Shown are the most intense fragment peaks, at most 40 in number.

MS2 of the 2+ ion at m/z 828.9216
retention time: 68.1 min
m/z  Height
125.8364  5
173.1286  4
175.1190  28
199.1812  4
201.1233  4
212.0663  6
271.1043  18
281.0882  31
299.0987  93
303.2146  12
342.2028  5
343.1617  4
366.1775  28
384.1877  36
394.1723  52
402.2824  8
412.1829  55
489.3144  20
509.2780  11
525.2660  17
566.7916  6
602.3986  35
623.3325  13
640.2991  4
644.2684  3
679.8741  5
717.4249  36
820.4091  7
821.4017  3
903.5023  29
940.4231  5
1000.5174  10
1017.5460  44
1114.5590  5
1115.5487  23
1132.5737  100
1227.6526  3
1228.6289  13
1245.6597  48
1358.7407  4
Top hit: GN[Ammonia-loss]GSLLDNWDLSVKR
Confidence: 70%
Next best: something else [30%]
Precursor neutral mass: 1655.829 Da
Assigned peaks: 175.1190 = y1, 303.2146 = y2, 402.2824 = y3, 489.3144 = y4, 602.3986 = y5, 717.4249 = y6, 903.5023 = y7, 1017.5460 = y8, 509.2780 = y8++, 1132.5737 = y9, 566.7916 = y9++, 1245.6597 = y10, 623.3325 = y10++, 1358.7407 = y11, 679.8741 = y11++, 212.0663 = b3, 299.0987 = b4, 412.1829 = b5, 525.2660 = b6, 640.2991 = b7, 940.4231 = b9, 1000.5174 = y8-NH3, 1114.5590 = y9-H2O, 1115.5487 = y9-NH3, 1227.6526 = y10-H2O, 1228.6289 = y10-NH3, 281.0882 = b4-H2O, 394.1723 = b5-H2O, 271.1043 = a4, 384.1877 = a5, 820.4091 = prec-NH3++, 173.1286 = internal-SL-CO, 201.1233 = internal-SL, 342.2028 = internal-LLD, 343.1617 = internal-LDN

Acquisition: The sample is from Maribacter sp. MAR_2009_72. Recorded for this sample: strain: MAR_2009_72 (DSM 29384); material: cells; medium: HaHa_100V with 0.3 g/L casamino acids; treatment: galactose; dose: 2 g/L; time: harvest at OD600 0.25. The sample was digested using trypsin. Spectra from Q Exactive HF, fragmentation method HCD.